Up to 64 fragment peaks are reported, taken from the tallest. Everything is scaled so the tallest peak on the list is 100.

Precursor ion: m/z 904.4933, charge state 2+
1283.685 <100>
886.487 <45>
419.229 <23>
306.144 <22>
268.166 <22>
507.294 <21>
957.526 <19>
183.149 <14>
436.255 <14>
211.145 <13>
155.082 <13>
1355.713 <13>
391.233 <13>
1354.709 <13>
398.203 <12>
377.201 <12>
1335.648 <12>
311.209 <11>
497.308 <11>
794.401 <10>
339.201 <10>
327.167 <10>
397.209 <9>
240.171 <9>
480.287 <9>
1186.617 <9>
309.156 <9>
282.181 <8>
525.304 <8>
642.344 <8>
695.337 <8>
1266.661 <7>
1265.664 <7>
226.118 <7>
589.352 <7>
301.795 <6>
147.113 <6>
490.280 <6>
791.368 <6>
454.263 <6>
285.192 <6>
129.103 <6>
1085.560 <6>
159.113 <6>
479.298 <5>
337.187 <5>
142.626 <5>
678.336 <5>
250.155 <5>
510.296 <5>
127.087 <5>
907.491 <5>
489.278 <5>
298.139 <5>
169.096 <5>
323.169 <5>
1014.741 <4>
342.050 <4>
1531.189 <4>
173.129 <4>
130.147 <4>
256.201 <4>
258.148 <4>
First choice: SVGPLAPTQAPAEVITEK, firm, 99%
Modifications: none
Formula: C80H134N20O27
Bond coverage: 9 of 17
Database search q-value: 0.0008
Precursor neutral mass: 1806.972 Da
Termini: one end was not made by the enzyme
Fragment matches:
127.087  GP-CO internal
129.103  y1-H2O
147.113  y1
155.082  GP internal
159.113  a2
169.096  b2-H2O
183.149  PL-CO internal
211.145  PL internal
226.118  b3-H2O
258.148  y2-H2O
268.166  GPL internal
282.181  PLA internal
298.139  PAE internal
309.156  PTQ-H2O internal
323.169  b4-H2O
327.167  PTQ internal
339.201  GPLA internal
377.201  y3
397.209  PAEV internal
398.203  APTQ internal
436.255  b5-H2O
454.263  b5
490.280  y4
497.308  a6
507.294  b6-H2O
525.304  b6
589.352  y5
642.344  y12^2+
886.487  y8
957.526  y9
1186.617  y11
1265.664  y12-H2O
1266.661  y12-NH3
1283.685  y12
1354.709  y13
1355.713  y13 13C

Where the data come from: Organisms in this study: Bos taurus and Mus musculus. Sample details: material: retina serial section; section number: 3. Enzyme: trypsin. Which instrument and fragmentation? Q Exactive HF and HCD.